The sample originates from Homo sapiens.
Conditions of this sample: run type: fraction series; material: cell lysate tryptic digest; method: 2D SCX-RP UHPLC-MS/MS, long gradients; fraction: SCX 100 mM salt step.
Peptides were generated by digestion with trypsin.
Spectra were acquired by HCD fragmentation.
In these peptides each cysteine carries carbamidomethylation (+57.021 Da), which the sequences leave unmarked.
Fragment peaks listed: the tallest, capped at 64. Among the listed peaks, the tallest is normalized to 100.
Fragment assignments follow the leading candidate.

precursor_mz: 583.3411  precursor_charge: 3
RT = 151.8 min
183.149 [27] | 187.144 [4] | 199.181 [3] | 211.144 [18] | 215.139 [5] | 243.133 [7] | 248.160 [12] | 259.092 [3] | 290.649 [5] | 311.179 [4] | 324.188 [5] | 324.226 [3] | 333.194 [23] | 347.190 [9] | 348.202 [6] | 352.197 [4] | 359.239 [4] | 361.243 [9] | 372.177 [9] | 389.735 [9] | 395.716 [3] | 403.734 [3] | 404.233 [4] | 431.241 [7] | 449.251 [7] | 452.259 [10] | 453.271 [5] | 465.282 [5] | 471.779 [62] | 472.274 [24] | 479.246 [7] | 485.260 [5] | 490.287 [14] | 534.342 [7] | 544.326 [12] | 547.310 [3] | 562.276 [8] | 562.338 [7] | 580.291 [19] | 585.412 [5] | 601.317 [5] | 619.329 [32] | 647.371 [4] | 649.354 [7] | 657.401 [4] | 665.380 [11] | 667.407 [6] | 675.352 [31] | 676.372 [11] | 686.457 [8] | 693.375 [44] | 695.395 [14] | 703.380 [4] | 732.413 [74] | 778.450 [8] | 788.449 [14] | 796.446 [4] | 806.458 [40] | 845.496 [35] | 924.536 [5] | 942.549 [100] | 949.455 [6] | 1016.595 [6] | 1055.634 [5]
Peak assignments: 248.160 (y2), 361.243 (y3), 490.287 (y4), 619.329 (y5), 732.413 (y6), 845.496 (y7), 942.549 (y8), 471.779 (y8^2+), 1055.634 (y9), 479.246 (b4), 580.291 (b5), 290.649 (b5^2+), 693.375 (b6), 347.190 (b6^2+), 806.458 (b7), 403.734 (b7^2+), 452.259 (b8^2+), 1016.595 (b9), 472.274 (y4-18), 601.317 (y5-18), 924.536 (y8-18), 562.276 (b5-18), 788.449 (b7-18), 665.380 (a6), 183.149 (int. PL-28), 187.144 (int. TI-28), 211.144 (int. PL), 215.139 (int. TI), 243.133 (int. LQ[Deamidated]), 259.092 (int. Q[Deamidated]E), 324.226 (int. IIP), 348.202 (int. PLH), 352.197 (int. LHT), 372.177 (int. LQ[Deamidated]E), 449.251 (int. PLHT), 453.271 (int. PLLQ[Deamidated]), 465.282 (int. LHTI), 485.260 (int. LLQ[Deamidated]E), 562.338 (int. PLHTI), 695.395 (int. PLLQ[Deamidated]EL)
Proposed peptides:
- MPLHTIIPLLQ[Deamidated]ELTK, 0.99
PTMs: deamidation on Q11
Theoretical neutral mass: 1746.9954 Da
Precursor mass error: +3.5 ppm
Matched intensity: 79%
Cleavages seen: 10 of 14
Measured neutral mass: 1747.001 Da
Stretches of unproven order: M1-H4, T14-K15